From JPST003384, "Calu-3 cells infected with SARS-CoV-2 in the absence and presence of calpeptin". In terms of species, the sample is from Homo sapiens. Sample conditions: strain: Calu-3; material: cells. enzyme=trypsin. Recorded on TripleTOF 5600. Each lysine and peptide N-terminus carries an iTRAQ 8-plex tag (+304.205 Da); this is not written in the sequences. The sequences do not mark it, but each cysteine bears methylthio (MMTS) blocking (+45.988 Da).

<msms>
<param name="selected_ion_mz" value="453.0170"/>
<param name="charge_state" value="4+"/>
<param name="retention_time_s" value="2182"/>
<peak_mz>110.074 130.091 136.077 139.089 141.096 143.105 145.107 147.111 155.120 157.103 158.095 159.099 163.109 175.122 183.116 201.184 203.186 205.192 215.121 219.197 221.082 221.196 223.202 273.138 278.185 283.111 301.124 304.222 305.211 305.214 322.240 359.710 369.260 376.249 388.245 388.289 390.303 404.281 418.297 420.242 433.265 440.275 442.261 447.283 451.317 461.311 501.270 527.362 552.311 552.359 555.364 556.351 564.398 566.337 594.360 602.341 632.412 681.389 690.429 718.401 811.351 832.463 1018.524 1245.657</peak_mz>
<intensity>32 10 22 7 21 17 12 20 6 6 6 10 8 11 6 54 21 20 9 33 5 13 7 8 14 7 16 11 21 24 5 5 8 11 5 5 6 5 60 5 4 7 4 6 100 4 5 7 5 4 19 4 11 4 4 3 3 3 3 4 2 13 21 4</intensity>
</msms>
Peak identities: immonium Y (136.077), b2^2 (278.185), intact tag (305.214), b3^2 (359.710), a1 (390.303), b1 (418.297), y1 (451.317), a2 (527.362), b2 (555.364), y2 (564.398), a3 (690.429), b4 (832.463), b6 (1018.524), b8 (1245.657)
Likeliest peptide: LHYNEGLNIK (confident)
Formula: C68[13C]14H133N21[15N]2O22
Precursor error: -0.9 ppm
Cleavages seen: 7 of 9
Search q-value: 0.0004
Measured neutral mass: 1808.039 Da
Order not shown by the fragments: E5-G6, L7-N8